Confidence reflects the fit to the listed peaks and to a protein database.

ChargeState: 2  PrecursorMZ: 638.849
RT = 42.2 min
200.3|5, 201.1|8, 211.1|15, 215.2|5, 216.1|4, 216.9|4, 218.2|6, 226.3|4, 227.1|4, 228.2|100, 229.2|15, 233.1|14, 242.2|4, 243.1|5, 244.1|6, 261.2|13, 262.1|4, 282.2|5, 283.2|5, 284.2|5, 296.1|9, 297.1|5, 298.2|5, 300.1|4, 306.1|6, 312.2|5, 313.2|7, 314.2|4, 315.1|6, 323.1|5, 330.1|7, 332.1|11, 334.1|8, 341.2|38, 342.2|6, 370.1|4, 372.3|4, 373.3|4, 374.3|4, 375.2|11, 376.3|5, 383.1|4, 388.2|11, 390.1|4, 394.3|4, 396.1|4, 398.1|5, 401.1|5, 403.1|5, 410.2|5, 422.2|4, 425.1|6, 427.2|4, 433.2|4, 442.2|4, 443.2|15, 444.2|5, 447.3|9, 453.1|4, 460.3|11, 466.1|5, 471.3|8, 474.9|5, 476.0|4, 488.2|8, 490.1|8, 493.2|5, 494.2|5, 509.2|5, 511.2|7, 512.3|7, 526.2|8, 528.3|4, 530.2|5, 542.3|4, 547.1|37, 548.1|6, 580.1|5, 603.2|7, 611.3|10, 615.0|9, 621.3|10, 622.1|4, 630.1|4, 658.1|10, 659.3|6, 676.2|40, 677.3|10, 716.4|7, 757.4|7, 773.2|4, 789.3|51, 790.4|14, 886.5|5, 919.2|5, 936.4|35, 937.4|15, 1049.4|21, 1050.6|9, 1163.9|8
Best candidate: LNLFIEGGTNAK, probability 99%
Monoisotopic mass: 1275.6823 Da; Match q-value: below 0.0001; From protein: Polyketide synthase PksN (pksN, O31782); Protein positions: 4597-4608; Neutral mass: 1275.683 Da
Peak assignments: b2-NH3 at 211.1 | y2 at 218.2 | b2 at 228.2 | a3 at 313.2 | y3-NH3 at 315.1 | b3-H2O at 323.1 | y3 at 332.1 | b3 at 341.2 | y4 at 433.2 | b4 at 488.2 | y5 at 490.1 | y6-NH3 at 530.2 | y6 at 547.1 | y6+i at 548.1 | y7 at 676.2 | y7+i at 677.3 | y8 at 789.3 | y8+i at 790.4 | y9 at 936.4 | y9+i at 937.4 | y10 at 1049.4 | y10+i at 1050.6

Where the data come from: Sample source (organism): Bacillus subtilis subsp. subtilis NCIB 3610 = ATCC 6051 = DSM 10. Conditions of this sample: strain: NCIB 3610; material: pellicle biofilm cells; time: 28 h. Peptides were generated by digestion with trypsin. Fragmentation used: HCD. Fragments were measured at unit resolution, so match them within 0.5 m/z.